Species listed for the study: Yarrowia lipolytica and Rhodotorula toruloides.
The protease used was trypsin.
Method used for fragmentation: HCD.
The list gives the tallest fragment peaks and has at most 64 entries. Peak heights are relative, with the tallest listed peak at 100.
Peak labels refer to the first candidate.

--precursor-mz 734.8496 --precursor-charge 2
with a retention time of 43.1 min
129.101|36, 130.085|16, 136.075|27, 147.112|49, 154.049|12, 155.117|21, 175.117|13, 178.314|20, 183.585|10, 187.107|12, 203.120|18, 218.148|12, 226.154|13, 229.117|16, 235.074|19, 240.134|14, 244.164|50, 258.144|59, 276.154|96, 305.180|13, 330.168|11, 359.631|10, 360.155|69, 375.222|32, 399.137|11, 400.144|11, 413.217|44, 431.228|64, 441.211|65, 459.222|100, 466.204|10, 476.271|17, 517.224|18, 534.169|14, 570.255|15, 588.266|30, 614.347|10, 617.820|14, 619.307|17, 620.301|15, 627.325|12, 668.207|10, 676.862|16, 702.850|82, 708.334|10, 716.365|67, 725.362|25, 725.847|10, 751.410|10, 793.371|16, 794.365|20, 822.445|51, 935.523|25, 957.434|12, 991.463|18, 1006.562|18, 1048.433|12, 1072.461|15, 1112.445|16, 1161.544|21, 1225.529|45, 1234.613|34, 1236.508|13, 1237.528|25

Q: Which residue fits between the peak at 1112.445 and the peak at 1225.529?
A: The gap equals 113.084 and corresponds to leucine or isoleucine (L/I), which has a residue mass of 113.084.

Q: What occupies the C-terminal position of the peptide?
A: K, lysine.

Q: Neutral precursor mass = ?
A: Evaluating 2 × (m/z − 1.00728) gives 1467.685 Da.

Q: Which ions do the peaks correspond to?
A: 129.10 y1-H2O, 130.09 y1-NH3, 147.11 y1, 226.15 y2-H2O, 235.07 b2, 244.16 y2, 466.20 internal AHQE, 534.17 b4, 614.35 y5, 617.82 y10++, 702.85 p-CH4SO++, 725.85 p-H2O++, 751.41 y6, 822.45 y7, 935.52 y8, 1006.56 y9, 1112.45 b9, 1225.53 b10, 1234.61 y10

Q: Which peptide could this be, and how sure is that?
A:
1. SM(+15.99)C(+125.05)AIAHQELPK 99%